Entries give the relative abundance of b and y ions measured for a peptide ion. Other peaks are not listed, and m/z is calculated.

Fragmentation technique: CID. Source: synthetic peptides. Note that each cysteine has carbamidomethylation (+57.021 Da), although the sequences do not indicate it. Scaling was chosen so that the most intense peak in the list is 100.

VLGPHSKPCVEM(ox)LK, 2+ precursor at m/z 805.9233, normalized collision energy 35
260.197 : 3 (y2)
270.181 : 1 (b3)
367.234 : 1 (b4)
407.232 : 11 (y3)
504.293 : 17 (b5)
536.275 : 9 (y4)
538.289 : 3 (b10^2+)
554.280 : 2 (y9^2+)
591.325 : 22 (b6)
602.811 : 4 (b11^2+)
622.810 : 21 (y10^2+)
635.343 : 7 (y5)
671.336 : 30 (y11^2+)
676.328 : 16 (b12^2+)
699.847 : 95 (y12^2+)
719.420 : 69 (b7)
732.871 : 39 (b13^2+)
756.389 : 28 (y13^2+)
795.374 : 2 (y6)
816.473 : 1 (b8)
892.427 : 100 (y7)
976.503 : 6 (b9)
1020.522 : 25 (y8)
1075.572 : 19 (b10)
1107.554 : 38 (y9)
1204.614 : 24 (b11)
1244.613 : 4 (y10)
1341.665 : 2 (y11)
1351.650 : 4 (b12)
1398.687 : 4 (y12)
1464.734 : 2 (b13)

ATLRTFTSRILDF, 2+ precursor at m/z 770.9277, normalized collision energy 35
281.113 : 1 (y2)
286.176 : 1 (b3)
394.197 : 1 (y3)
396.224 : 1 (b7^2+)
426.235 : 1 (y7^2+)
442.277 : 2 (b4)
507.281 : 1 (y4)
517.791 : 5 (b9^2+)
543.325 : 1 (b5)
550.293 : 1 (y9^2+)
574.333 : 2 (b10^2+)
628.343 : 1 (y10^2+)
630.875 : 4 (b11^2+)
663.382 : 1 (y5)
684.885 : 1 (y11^2+)
688.388 : 100 (b12^2+)
690.393 : 2 (b6)
735.409 : 1 (y12^2+)
750.414 : 1 (y6)
791.441 : 1 (b7)
851.462 : 1 (y7)
878.473 : 1 (b8)
998.531 : 2 (y8)
1034.574 : 1 (b9)
1099.578 : 4 (y9)
1147.658 : 1 (b10)
1255.679 : 1 (y10)
1260.742 : 1 (b11)
1368.763 : 1 (y11)
1375.769 : 1 (b12)

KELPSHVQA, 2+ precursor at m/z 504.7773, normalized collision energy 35
218.114 : 8 (y2)
258.145 : 3 (b2)
278.160 : 1 (b5^2+)
317.182 : 6 (y3)
319.666 : 2 (y6^2+)
346.690 : 17 (b6^2+)
371.229 : 20 (b3)
376.208 : 2 (y7^2+)
396.224 : 6 (b7^2+)
454.241 : 3 (y4)
460.253 : 100 (b8^2+)
541.273 : 3 (y5)
555.314 : 2 (b5)
638.326 : 36 (y6)
692.373 : 11 (b6)
751.410 : 18 (y7)
791.441 : 31 (b7)
880.452 : 16 (y8)

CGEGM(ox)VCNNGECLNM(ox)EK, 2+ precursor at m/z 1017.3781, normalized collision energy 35
347.102 : 5 (b3)
404.123 : 4 (b4)
423.191 : 11 (y3)
537.234 : 32 (y4)
551.159 : 11 (b5)
650.227 : 41 (b6)
650.318 : 41 (y5)
810.258 : 80 (b7)
810.348 : 80 (y6)
844.331 : 22 (y14^2+)
924.301 : 22 (b8)
937.363 : 7 (y16^2+)
939.391 : 19 (y7)
996.412 : 65 (y8)
1038.344 : 17 (b9)
1095.365 : 6 (b10)
1110.455 : 39 (y9)
1224.408 : 62 (b11)
1224.498 : 62 (y10)
1384.438 : 100 (b12)
1384.529 : 100 (y11)
1483.597 : 34 (y12)
1497.523 : 15 (b13)
1611.565 : 14 (b14)
1630.633 : 4 (y13)
1687.654 : 7 (y14)
1758.601 : 4 (b15)
1816.697 : 1 (y15)
1873.718 : 1 (y16)
1887.643 : 3 (b16)

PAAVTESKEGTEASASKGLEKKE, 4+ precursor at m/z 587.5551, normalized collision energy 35
169.097 : 2 (b2)
178.436 : 1 (y4^3+)
216.131 : 3 (y5^3+)
235.138 : 1 (y6^3+)
240.134 : 8 (b3)
267.150 : 1 (y4^2+)
276.155 : 6 (y2)
277.836 : 1 (y7^3+)
330.526 : 1 (y9^3+)
339.203 : 5 (b4)
352.203 : 3 (y6^2+)
359.536 : 1 (y10^3+)
383.215 : 2 (y11^3+)
404.250 : 6 (y3)
416.250 : 2 (y7^2+)
426.230 : 1 (y12^3+)
440.250 : 3 (b5)
459.766 : 3 (y8^2+)
459.912 : 3 (y13^3+)
495.285 : 4 (y9^2+)
521.934 : 3 (y15^3+)
533.293 : 8 (y4)
536.269 : 2 (b11^2+)
538.801 : 100 (y10^2+)
548.941 : 12 (b17^3+)
564.632 : 8 (y16^3+)
569.293 : 19 (b6)
574.320 : 13 (y11^2+)
600.791 : 3 (b12^2+)
605.643 : 3 (b19^3+)
636.309 : 3 (b13^2+)
638.841 : 5 (y12^2+)
646.377 : 4 (y5)
648.657 : 4 (b20^3+)
656.325 : 4 (b7)
670.339 : 32 (y19^3+)
679.825 : 17 (b14^2+)
689.365 : 6 (y13^2+)
691.355 : 7 (b21^3+)
703.362 : 31 (y20^3+)
703.398 : 31 (y6)
715.344 : 6 (b15^2+)
717.875 : 21 (y14^2+)
727.041 : 88 (y21^3+)
750.720 : 53 (y22^3+)
758.860 : 11 (b16^2+)
782.397 : 24 (y15^2+)
784.420 : 4 (b8)
822.907 : 2 (b17^2+)
831.493 : 9 (y7)
846.444 : 2 (y16^2+)
851.418 : 1 (b18^2+)
889.960 : 6 (y17^2+)
907.960 : 1 (b19^2+)
913.463 : 1 (b9)
918.525 : 2 (y8)
954.481 : 2 (y18^2+)
970.484 : 1 (b10)
972.481 : 2 (b20^2+)
989.563 : 2 (y9)
1005.005 : 6 (y19^2+)
1036.529 : 1 (b21^2+)
1054.540 : 1 (y20^2+)
1071.532 : 1 (b11)
1076.595 : 1 (y10)
1100.576 : 1 (b22^2+)
1125.577 : 1 (y22^2+)
1147.632 : 1 (y11)
1200.574 : 1 (b12)
1271.611 : 1 (b13)
1276.674 : 1 (y12)
1358.643 : 1 (b14)
1377.722 : 1 (y13)
1429.681 : 1 (b15)
1434.743 : 1 (y14)
1516.713 : 1 (b16)